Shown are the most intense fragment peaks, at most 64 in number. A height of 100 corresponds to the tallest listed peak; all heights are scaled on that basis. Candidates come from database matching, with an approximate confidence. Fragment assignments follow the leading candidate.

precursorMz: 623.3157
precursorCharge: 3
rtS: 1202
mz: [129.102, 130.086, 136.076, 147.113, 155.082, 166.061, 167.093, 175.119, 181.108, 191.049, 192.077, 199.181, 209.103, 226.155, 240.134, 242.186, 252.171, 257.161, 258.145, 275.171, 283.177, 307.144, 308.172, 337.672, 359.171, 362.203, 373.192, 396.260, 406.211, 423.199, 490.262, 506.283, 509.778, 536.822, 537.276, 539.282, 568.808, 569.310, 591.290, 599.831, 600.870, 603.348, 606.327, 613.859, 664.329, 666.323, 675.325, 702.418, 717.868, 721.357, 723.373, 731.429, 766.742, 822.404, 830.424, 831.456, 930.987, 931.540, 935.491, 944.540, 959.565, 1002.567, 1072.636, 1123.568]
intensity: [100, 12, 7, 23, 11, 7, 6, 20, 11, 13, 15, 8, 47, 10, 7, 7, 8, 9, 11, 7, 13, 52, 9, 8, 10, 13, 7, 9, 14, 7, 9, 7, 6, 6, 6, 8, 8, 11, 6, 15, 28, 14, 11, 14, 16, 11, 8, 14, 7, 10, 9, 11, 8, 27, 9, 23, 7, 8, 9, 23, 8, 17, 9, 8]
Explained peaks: 129.10 y1-H2O, 130.09 y1-NH3, 147.11 y1, 181.11 a2, 209.10 b2, 307.14 y2, 308.17 b3, 373.19 b7++, 406.21 y3, 423.20 b4, 606.33 y5, 666.32 b13-H2O++, 675.33 b13++, 721.36 y6, 723.37 y13++, 822.40 y7, 830.42 y15++, 935.49 y8, 1123.57 y10
Candidate sequences:
- AHVDHGKSTLTDSLVC(cam)K [99%]
Precursor error: -0.3 ppm; Matched intensity: 44%; Bond coverage: 12 of 16; From protein: Elongation factor 2 (EEF2, P13639); Species: Homo sapiens; Order taken from the database: A1-H2, H5-K7, S8-T9

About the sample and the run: The sample was sourced from Homo sapiens. Sample details: clinical group: histologically normal; time: adult; material: natural killer cells; extract: basic reversed-phase peptide fractionation; method: basic reversed-phase fractionation, LTQ Orbitrap Elite; fraction: 28. Fragmentation type: HCD.